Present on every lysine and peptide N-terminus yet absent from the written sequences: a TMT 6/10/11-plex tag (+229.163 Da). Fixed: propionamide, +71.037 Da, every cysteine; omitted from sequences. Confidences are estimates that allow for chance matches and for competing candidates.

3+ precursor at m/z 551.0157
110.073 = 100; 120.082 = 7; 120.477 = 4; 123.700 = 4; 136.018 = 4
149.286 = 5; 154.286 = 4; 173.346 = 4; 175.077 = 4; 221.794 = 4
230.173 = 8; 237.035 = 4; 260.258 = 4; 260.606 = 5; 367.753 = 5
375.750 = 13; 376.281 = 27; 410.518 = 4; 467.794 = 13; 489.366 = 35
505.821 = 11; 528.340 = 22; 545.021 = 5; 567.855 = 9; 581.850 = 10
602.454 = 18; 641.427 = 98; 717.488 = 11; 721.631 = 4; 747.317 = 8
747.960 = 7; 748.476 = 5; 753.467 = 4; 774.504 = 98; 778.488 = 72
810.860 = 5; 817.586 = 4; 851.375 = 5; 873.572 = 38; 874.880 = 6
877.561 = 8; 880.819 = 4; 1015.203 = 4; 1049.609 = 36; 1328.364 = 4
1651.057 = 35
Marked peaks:
376.281	y1
489.366	y2
602.454	y3
717.488	y4
774.504	y5
873.572	y6
505.821	y7++
528.340	b3
641.427	b4
778.488	b5
877.561	b6
467.794	b7++
1049.609	b8
581.850	b9++
545.021	precursor-H2O+++
1651.057	precursor
110.073	imm. H
230.173	whole tag
Ranked matches:
1) QGLLHVGDIIK (high, 99%)
Elemental formula: C70[13C]8H133N17[15N]2O19; Precursor mass error: +1.1 ppm; Matched intensity: 82%; Bonds covered: 8 of 10; Precursor neutral mass: 1650.025 Da; Stretches of unproven order: Q1-L3

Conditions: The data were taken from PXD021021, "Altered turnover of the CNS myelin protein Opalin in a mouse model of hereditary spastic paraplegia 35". The sample comes from Mus musculus. Conditions of this sample: material: brain myelin; mixed conditions: wild type and FA2H knockout at 6, 13 and 17 months. Digestion: trypsin. Spectra were acquired on LTQ Orbitrap Velos. Charge deconvolution was applied to those fragments whose charge was readable.